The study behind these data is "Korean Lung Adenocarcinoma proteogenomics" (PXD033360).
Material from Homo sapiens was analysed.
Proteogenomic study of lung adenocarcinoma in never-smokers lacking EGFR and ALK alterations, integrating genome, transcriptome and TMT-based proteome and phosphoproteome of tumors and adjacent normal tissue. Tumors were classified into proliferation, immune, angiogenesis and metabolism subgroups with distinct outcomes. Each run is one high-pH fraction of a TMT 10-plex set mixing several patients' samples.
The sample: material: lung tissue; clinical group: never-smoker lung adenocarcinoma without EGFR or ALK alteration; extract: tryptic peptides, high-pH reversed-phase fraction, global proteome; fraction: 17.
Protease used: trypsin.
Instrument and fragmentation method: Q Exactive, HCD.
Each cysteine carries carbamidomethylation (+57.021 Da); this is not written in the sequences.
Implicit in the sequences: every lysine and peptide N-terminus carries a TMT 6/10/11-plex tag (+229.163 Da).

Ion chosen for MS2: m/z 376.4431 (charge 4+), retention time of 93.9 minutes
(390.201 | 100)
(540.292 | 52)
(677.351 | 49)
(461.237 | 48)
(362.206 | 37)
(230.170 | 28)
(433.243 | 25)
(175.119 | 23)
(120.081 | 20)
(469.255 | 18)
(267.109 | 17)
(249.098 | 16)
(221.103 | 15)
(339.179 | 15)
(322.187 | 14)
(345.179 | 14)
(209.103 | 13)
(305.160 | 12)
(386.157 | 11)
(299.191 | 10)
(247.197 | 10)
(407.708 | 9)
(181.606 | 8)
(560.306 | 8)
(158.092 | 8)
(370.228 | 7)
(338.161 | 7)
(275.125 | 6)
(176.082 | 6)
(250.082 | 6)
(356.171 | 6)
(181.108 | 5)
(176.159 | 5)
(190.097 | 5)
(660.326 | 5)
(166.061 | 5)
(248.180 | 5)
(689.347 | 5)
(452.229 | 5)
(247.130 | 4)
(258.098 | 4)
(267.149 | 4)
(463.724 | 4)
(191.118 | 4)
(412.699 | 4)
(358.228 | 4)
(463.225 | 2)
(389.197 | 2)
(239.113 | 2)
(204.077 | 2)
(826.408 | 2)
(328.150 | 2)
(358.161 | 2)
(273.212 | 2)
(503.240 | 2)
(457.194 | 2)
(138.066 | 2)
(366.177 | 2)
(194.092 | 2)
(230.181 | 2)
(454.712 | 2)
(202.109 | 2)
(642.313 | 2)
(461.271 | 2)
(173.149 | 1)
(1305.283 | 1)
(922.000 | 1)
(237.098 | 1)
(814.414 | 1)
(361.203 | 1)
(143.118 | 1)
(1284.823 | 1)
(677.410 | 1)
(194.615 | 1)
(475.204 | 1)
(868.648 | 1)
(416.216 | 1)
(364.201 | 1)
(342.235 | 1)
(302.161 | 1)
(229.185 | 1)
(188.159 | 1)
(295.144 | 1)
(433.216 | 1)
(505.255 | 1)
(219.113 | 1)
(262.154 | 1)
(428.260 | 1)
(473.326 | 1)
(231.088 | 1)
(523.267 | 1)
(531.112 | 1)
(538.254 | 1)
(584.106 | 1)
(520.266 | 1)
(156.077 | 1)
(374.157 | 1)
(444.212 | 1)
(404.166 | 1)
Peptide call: CAVEHHAFFR
P(correct): 99%
Error: -1.2 ppm; Share of listed intensity explained: 77%; Bond coverage: 9 of 9; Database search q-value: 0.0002; Observed mass: 1501.743 Da; Order not fixed by the main ion series: none
Annotation: 175.119 (y1), 322.187 (y2), 469.255 (y3), 540.292 (y4), 677.351 (y5), 339.179 (y5++), 814.414 (y6), 407.708 (y6++), 390.201 (b1), 461.237 (b2), 560.306 (b3), 689.347 (b4), 826.408 (b5), 158.092 (y1-NH3), 305.160 (y2-NH3), 452.229 (y3-NH3), 523.267 (y4-NH3), 660.326 (y5-NH3), 463.225 (y7-H2O++), 362.206 (a1), 433.243 (a2), 181.108 (internal HA-CO), 191.118 (internal AF-CO), 209.103 (internal HA), 219.113 (internal AF), 239.113 (internal EH-CO), 247.130 (internal HH-CO), 249.098 (internal EH-H2O), 267.109 (internal EH), 267.149 (internal FF-CO), 275.125 (internal HH), 295.144 (internal FF), 356.171 (internal HAF), 366.177 (internal VEH), 386.157 (internal EHH-H2O), 404.166 (internal EHH), 475.204 (internal EHHA), 503.240 (internal HAFF), 120.081 (immonium F), 230.170 (whole tag)